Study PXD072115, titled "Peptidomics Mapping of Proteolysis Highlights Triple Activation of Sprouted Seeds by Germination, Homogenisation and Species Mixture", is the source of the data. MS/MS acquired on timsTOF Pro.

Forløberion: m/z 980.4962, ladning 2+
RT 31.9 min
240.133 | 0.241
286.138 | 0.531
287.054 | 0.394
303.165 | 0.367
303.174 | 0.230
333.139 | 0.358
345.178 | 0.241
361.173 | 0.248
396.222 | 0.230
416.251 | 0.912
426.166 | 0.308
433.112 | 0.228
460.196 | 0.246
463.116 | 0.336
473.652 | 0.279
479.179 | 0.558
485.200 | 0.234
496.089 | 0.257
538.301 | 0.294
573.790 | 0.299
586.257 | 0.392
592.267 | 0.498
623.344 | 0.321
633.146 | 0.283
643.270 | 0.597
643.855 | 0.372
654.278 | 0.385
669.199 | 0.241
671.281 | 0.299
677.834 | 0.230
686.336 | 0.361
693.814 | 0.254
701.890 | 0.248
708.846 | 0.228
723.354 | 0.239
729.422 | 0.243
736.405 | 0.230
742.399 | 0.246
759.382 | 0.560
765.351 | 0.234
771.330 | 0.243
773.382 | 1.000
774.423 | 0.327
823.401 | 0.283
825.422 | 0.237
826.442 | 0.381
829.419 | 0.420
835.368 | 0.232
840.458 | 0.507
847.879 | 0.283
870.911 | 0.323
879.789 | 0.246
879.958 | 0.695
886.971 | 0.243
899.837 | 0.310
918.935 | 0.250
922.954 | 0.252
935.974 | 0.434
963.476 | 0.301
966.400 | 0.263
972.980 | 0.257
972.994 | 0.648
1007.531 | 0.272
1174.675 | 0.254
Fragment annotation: 303.165 is y3, 416.251 is y4, 840.458 is y9, 485.200 is b4, 586.257 is b5, 643.270 is b6, 771.330 is b7, 723.354 is b14²⁺, 829.419 is b16²⁺, 935.974 is b18²⁺, 286.138 is y3-NH3, 538.301 is int(PNGGVI)
Likeliest peptide: SSYFTGQVLHPNGGVIVNA - 99%
Mods: none | Chemical formula: C88H134N24O27 | Matched intensity: 24% | Cleavages seen: 9 of 18 | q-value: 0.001 | Protein: NADPH-dependent aldehyde reductase 1, chloroplastic-like (LOC101505375, A0A1S2YP40) | Position in protein: 275-293 | Cleavage: one end was not made by the enzyme | Stretches of unproven order: S1-F4, V8-H10, P11-G14, V17-N18